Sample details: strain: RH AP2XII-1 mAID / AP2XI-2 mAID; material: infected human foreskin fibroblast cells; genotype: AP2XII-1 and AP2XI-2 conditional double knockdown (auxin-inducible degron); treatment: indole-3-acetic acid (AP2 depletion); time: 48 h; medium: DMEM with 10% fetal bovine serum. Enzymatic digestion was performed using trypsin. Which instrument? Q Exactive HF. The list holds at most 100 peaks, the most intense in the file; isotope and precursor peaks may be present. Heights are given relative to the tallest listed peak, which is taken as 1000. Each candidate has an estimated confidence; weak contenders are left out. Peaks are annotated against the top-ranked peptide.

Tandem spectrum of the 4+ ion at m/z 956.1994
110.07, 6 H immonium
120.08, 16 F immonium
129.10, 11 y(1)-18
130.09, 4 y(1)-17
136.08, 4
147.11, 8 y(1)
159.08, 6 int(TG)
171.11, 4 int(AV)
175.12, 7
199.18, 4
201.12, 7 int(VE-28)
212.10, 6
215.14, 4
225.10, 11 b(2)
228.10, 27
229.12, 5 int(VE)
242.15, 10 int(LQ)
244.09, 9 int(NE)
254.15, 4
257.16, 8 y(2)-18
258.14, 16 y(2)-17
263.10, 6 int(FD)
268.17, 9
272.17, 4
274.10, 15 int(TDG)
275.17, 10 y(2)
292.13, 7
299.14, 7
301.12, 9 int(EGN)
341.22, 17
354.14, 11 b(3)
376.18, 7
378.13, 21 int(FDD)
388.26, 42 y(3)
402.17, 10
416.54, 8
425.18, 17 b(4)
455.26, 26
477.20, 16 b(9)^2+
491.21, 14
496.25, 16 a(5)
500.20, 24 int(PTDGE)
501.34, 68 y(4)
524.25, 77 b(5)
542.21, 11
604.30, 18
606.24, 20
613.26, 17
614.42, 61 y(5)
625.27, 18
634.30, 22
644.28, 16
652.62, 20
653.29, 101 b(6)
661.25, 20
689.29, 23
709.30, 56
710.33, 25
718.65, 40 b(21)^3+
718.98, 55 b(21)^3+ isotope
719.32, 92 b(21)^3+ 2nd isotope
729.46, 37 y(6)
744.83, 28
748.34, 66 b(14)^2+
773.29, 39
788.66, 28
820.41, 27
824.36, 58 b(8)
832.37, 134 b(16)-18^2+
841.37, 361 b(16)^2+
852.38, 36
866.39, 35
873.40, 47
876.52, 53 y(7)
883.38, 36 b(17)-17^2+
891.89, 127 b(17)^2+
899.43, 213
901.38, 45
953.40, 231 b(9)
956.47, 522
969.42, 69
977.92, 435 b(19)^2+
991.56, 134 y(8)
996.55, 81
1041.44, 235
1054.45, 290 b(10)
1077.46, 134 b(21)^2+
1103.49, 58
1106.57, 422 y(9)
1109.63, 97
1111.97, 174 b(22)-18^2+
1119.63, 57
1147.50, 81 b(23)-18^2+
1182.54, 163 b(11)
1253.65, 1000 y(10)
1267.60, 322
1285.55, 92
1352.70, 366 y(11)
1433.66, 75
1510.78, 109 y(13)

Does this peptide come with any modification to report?
Modifications to report: none.

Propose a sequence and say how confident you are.
HSEAVEGNETKPTDGETGDQASASAVFDDFDLLLQK
Confidence in the match: 99%

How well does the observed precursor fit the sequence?
Using the theoretical m/z of 956.1961, one obtains an error of +3.5 ppm.